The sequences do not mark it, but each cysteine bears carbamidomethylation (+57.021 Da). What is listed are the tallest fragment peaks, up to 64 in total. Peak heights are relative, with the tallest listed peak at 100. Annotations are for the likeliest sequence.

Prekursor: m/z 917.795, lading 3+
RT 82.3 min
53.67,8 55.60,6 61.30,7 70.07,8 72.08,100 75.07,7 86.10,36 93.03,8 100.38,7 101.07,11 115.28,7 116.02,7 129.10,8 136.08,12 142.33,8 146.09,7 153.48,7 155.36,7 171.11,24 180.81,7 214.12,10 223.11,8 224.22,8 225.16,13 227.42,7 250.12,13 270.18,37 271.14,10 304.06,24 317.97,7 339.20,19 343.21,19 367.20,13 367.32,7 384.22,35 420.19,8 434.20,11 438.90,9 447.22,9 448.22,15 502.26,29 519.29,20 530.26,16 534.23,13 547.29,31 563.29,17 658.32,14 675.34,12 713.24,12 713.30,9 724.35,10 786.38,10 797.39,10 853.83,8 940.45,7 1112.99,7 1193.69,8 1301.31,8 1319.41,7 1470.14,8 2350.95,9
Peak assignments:
m/z 563.29: y4
m/z 797.39: y6
m/z 171.11: b2
m/z 270.18: b3
m/z 384.22: b4
m/z 547.29: b5
m/z 675.34: b6
m/z 367.20: b4-NH3
m/z 530.26: b5-NH3
m/z 658.32: b6-NH3
m/z 786.38: b7-NH3
m/z 519.29: a5
m/z 214.12: VN internal
m/z 271.14: GVN internal
m/z 339.20: QLP internal
m/z 420.19: YQQ internal
m/z 434.20: GVNY internal
m/z 534.23: NYQQ internal
m/z 724.35: PCNRPV internal
m/z 70.07: immonium P
m/z 72.08: immonium V
m/z 86.10: immonium L/I
m/z 101.07: immonium Q
m/z 136.08: immonium Y
Interpretation: LGVNYQQLPCNRPVSEVYAPYQR
Match confidence: 90%
Chemical formula: C122H187N35O36S; Monoisotopic mass: 2750.3599 Da; Explained intensity: 58%; Backbone bonds with an ion: 7 of 22; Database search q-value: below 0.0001; Protein match: Catalase (CNAG_05256, J9VJW0); Neutral mass: 2750.363 Da

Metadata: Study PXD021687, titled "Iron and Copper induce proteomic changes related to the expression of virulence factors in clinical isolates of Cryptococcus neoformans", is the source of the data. Sample origin: Cryptococcus neoformans VNI. Experimental condition: strain: clinical isolate 2807 (VNI); material: cytoplasmic protein extract of yeast cells; medium: minimal medium. The digest was prepared with trypsin. Instrument used: Q Exactive HF.